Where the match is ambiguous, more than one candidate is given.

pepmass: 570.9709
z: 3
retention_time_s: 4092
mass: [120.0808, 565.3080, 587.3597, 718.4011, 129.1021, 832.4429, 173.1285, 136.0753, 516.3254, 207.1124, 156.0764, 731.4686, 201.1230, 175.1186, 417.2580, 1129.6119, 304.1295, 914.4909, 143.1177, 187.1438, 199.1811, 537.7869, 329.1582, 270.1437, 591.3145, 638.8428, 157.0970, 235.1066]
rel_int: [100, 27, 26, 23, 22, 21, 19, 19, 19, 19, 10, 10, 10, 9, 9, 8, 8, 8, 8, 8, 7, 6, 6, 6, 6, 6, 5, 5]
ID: FSSIFPSLNMAVK[GG]R
Confidence: 99%
Modifications: a diglycine remnant of ubiquitin on K13
Formula: C77H123N21O21S
Bonds covered: 9 of 13
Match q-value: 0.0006
Source protein: Bridging integrator 3 (Bin3, Q9JI08)
Residues: 114-127
Organism: Mus musculus
Precursor neutral mass: 1709.891 Da
Annotated peaks:
mz,ion
120.0808,imm. F
565.3080,y9++
587.3597,y4+
718.4011,y5+
832.4429,y6+
173.1285,internal SI-CO
516.3254,y3+
207.1124,a2+
201.1230,internal SI
175.1186,y1+
417.2580,y2+
1129.6119,y9+
304.1295,b3-H2O+
638.8428,y10++
235.1066,b2+

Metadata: Organism: Mus musculus. The sample: material: macrophages; treatment: vehicle (PBS); extract: K-ε-GG ubiquitin remnant peptide enrichment. Proteins were cut into peptides with trypsin. The instrument in this experiment was Q Exactive; ions were fragmented by HCD.